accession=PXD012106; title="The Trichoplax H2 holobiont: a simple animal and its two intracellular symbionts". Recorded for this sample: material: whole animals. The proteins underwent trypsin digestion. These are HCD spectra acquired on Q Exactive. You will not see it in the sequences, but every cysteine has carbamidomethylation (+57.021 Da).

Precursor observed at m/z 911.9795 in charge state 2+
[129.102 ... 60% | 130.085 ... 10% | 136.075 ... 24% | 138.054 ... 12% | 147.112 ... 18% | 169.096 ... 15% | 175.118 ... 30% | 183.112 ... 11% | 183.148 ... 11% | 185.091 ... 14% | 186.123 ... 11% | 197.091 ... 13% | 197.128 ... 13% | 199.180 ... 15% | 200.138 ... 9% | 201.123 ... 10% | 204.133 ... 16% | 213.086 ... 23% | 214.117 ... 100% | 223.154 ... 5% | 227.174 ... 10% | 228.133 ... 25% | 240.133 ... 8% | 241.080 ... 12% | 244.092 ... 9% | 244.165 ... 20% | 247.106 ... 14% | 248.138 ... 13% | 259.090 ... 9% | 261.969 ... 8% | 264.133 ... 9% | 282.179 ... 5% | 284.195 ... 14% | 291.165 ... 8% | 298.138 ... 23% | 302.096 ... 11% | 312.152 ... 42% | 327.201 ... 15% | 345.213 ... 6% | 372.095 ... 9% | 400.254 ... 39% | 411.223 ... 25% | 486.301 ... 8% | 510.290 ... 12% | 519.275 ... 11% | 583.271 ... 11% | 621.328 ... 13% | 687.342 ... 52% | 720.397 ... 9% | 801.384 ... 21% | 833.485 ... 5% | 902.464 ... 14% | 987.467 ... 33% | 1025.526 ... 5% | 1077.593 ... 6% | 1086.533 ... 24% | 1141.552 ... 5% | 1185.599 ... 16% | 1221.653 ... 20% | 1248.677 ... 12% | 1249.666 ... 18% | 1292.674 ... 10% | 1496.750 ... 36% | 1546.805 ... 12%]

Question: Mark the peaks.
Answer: 147.112 y1+ | 687.342 y5+ | 801.384 y6+ | 987.467 y7+ | 1086.533 y8+ | 1185.599 y9+ | 1496.750 y12+ | 214.117 b2+ | 327.201 b3+ | 129.102 y1-H2O+ | 130.085 y1-NH3+ | 197.091 b2-NH3+ | 186.123 a2+ | 312.152 int PDV | 411.223 int PDVV | 510.290 int PDVVV

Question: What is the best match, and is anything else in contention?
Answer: VNLPDVVVWNPWQEK
Chance of being right: 0.99

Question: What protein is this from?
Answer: glucose-6-phosphate 1-epimerase (TRIADDRAFT_54524, B3RSA1, Trichoplax adhaerens), residues 219 to 233.

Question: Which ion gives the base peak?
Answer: For m/z 214.117, the assignment is b2+: the first 2 residues (VN), charge 1+.

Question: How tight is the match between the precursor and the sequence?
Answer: Theory gives m/z 911.9780; the error is then +1.7 ppm.

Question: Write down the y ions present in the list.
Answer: y1, y5, y6, y7, y8, y9 and y12.